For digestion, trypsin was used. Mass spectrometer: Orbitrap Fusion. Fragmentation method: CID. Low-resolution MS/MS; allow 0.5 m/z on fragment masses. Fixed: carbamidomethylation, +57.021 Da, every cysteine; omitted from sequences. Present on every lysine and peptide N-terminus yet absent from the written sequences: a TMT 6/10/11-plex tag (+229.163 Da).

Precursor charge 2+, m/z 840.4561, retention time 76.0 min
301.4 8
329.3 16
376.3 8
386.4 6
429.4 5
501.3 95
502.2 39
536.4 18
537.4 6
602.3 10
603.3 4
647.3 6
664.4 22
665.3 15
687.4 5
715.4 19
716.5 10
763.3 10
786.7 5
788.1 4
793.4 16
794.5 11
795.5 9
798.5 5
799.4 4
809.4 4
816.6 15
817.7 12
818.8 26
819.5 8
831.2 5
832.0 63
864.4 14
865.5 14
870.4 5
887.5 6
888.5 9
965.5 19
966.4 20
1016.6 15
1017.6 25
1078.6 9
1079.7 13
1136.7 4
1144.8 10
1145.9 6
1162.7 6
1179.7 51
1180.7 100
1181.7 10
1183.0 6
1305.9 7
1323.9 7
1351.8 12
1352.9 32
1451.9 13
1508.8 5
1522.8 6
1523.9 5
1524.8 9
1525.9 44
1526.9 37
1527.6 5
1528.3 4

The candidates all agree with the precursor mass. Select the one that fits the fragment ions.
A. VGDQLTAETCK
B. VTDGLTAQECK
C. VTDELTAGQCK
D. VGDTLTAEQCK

Final answer: D, VGDTLTAEQCK. Matched b and y ions stand at 8 for A, 14 for B, 8 for C and 18 for D.

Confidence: 99%
Labelled peaks: a1 (301.4), b1 (329.3), y1 (376.3), b2 (386.4), b3 (501.3), b3 isotope (502.2), y2 (536.4), y2 isotope (537.4), b4 (602.3), b4 isotope (603.3), y3-NH3 (647.3), y3 (664.4), a5 (687.4), b5 (715.4), b5 isotope (716.5), y4 (793.4), y4 isotope (794.5), b6-H2O (798.5), b6 (816.6), y5 (864.4), b7 (887.5), y6 (965.5), b8 (1016.6), y7 (1078.6), y8-NH3 (1162.7), y8 (1179.7), y10 (1351.8)